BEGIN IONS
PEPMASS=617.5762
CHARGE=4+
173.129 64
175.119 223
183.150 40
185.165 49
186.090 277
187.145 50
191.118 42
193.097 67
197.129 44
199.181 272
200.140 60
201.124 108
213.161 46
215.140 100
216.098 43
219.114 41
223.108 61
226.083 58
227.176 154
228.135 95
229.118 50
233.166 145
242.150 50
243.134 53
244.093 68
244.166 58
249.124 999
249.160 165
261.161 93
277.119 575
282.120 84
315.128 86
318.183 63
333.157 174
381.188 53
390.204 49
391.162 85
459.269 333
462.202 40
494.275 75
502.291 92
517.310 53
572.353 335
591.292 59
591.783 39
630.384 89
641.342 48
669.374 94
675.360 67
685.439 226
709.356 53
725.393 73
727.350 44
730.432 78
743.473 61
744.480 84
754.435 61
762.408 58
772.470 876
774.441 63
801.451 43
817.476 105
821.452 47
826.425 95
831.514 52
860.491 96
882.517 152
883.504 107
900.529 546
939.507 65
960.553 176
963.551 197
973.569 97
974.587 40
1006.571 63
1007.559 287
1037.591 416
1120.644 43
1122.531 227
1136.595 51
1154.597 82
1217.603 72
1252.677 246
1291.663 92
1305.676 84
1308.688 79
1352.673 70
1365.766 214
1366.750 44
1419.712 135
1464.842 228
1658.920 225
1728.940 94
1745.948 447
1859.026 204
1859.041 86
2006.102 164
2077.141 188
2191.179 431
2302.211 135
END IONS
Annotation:
- 173.129: internal LS-CO
- 175.119: y1
- 185.165: internal VI-CO
- 191.118: internal AF-CO
- 199.181: internal LL-CO
- 200.140: internal NI-CO
- 201.124: internal LS
- 213.161: internal VI
- 216.098: internal SQ
- 219.114: internal AF
- 226.083: internal EN-H2O
- 227.176: internal LL
- 228.135: internal NI
- 233.166: internal FL-CO
- 244.093: internal EN
- 249.124: a2
- 261.161: internal FL
- 277.119: b2
- 282.120: internal SH[Carbamidomethyl]
- 333.157: internal NAF
- 381.188: internal SH[Carbamidomethyl]V
- 391.162: b3
- 459.269: y4
- 462.202: b4
- 494.275: internal LSH[Carbamidomethyl]V
- 572.353: y5
- 669.374: y17+++
- 685.439: y6
- 772.470: y7
- 821.452: y14-NH3++
- 882.517: y8-H2O
- 883.504: y8-NH3
- 900.529: y8
- 1037.591: y9
- 1252.677: y11
- 1365.766: y12
- 1464.842: y13
- 1658.920: y14
- 1745.948: y15
- 1859.026: y16
- 2006.102: y17
- 2077.141: y18
- 2191.179: y19
- 2302.211: y20-H2O
Peptide: FENAFLSH[Carbamidomethyl]VISQHQSLLGNIR (possible)

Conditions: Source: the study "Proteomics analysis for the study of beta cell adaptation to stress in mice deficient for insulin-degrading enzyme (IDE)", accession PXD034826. Sample species: Mus musculus. Proteolytic enzyme: trypsin. The mass spectrometer used for acquisition was timsTOF. Fragments with a clear isotope pattern were recalculated as singly charged ions.